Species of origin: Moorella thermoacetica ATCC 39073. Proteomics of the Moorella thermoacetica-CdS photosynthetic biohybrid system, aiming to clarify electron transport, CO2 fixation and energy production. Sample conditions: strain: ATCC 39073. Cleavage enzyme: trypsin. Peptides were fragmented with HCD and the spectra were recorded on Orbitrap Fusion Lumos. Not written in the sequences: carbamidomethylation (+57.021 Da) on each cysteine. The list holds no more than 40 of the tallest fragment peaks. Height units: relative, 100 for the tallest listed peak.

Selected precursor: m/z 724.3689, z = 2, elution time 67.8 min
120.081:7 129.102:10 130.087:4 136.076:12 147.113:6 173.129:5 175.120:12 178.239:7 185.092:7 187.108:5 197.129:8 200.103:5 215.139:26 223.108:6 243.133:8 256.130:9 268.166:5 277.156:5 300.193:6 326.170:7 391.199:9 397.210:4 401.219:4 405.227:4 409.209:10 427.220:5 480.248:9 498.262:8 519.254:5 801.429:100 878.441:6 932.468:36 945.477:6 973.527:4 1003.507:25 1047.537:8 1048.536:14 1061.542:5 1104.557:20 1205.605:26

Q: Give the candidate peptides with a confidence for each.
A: EITTAMPAVEMVR
Probability correct: 0.99

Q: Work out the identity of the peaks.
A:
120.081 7 ?
129.102 10 ?
130.087 4 ?
136.076 12 ?
147.113 6 ?
173.129 5 ?
175.120 12 y1
178.239 7 ?
185.092 7 ?
187.108 5 ?
197.129 8 ?
200.103 5 ?
215.139 26 a2
223.108 6 ?
243.133 8 b2
256.130 9 ?
268.166 5 internal PAV
277.156 5 ?
300.193 6 ?
326.170 7 b3-H2O
391.199 9 ?
397.210 4 internal PAVE
401.219 4 y7^2
405.227 4 y3
409.209 10 ?
427.220 5 b4-H2O
480.248 9 ?
498.262 8 b5-H2O
519.254 5 ?
801.429 100 y7
878.441 6 ?
932.468 36 y8
945.477 6 ?
973.527 4 ?
1003.507 25 y9
1047.537 8 ?
1048.536 14 ?
1061.542 5 ?
1104.557 20 y10
1205.605 26 y11